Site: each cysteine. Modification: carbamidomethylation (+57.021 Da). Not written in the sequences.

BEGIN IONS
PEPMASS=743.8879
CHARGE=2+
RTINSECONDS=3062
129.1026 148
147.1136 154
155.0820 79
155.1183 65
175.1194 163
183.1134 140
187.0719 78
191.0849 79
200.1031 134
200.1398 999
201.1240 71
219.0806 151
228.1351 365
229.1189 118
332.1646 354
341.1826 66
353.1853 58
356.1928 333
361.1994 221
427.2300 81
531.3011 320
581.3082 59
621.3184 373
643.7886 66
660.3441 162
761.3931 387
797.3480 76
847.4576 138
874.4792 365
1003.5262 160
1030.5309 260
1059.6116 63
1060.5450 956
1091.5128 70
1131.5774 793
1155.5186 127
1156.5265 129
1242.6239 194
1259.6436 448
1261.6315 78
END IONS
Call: NIQAGELTEGIWR (0.99)
Monoisotopic mass: 1485.7576 Da
Species: Homo sapiens
Peaks accounted for:
175.1194 y1
187.0719 int GE
200.1031 int QA
200.1398 a2
228.1351 b2
356.1928 b3
361.1994 y2
427.2300 b4
531.3011 y4
621.3184 y11-H2O 2+
660.3441 y5
761.3931 y6
874.4792 y7
1003.5262 y8
1060.5450 y9
1131.5774 y10
1242.6239 y11-NH3
1259.6436 y11

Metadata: Sample: Homo sapiens. Fragmentation | HCD.